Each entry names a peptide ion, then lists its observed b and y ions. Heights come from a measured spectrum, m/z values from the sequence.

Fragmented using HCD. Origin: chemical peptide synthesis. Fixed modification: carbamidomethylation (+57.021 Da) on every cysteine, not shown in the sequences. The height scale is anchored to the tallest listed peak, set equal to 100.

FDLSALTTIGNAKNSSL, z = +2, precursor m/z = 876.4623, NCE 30
219.134;19 y2
263.103;94 b2
376.187;49 b3
463.219;16 b4
534.256;43 b5
548.304;66 y5
619.341;53 y6
647.340;20 b6
733.384;24 y7
767.399;11 b15 2+
790.405;100 y8
849.435;35 b8
903.489;48 y9
1004.537;48 y10
1105.585;82 y11
1218.669;40 y12
1289.706;25 y13
1376.738;12 y14

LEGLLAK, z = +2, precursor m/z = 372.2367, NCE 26
147.113;15 y1
218.150;16 y2
243.134;38 b2
300.155;6 b3
331.234;9 y3
413.239;3 b4
444.318;2 y4
501.340;100 y5
630.382;76 y6

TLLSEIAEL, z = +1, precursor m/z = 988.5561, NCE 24
215.139;5 b2
261.145;2 y2
328.223;9 b3
332.182;3 y3
415.255;5 b4
445.266;9 y4
544.298;65 b5
574.308;8 y5
657.382;90 b6
661.340;14 y6
728.419;74 b7
774.424;12 y7
857.461;100 b8

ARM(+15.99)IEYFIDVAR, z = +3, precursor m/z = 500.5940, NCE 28
175.119;13 y1
246.156;4 y2
287.171;9 y5 2+
309.157;5 b5 2+
345.224;29 y3
360.706;4 y6 2+
375.181;2 b3
390.689;7 b6 2+
442.237;4 y7 2+
460.251;100 y4
464.223;8 b7 2+
488.265;14 b4
573.336;77 y5
617.308;40 b5
627.813;2 b10 2+
720.404;26 y6
780.371;49 b6
883.467;14 y7
927.439;36 b7
1155.550;1 b9

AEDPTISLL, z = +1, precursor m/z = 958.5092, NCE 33
201.087;25 b2
245.186;14 y2
316.114;100 b3
332.218;4 y3
413.167;15 b4
445.302;4 y4
514.214;52 b5
627.298;50 b6
643.403;20 y6
714.330;34 b7
827.415;9 b8

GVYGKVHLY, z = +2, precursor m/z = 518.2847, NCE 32
157.097;35 b2
182.081;34 y1
295.165;30 y2
358.708;14 y6 2+
371.206;36 b7 2+
427.748;11 b8 2+
432.224;43 y3
440.240;75 y7 2+
489.774;5 y8 2+
531.293;11 y4
604.345;11 b6
659.388;11 y5
716.409;83 y6
741.404;51 b7
879.472;100 y7

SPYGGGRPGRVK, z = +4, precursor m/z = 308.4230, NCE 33
147.113;5 y1
185.092;4 b2
276.172;6 y8 3+
278.682;8 y5 2+
385.243;5 y7 2+
413.754;21 y8 2+
442.265;100 y9 2+
459.304;3 y4
523.796;19 y10 2+
556.357;37 y5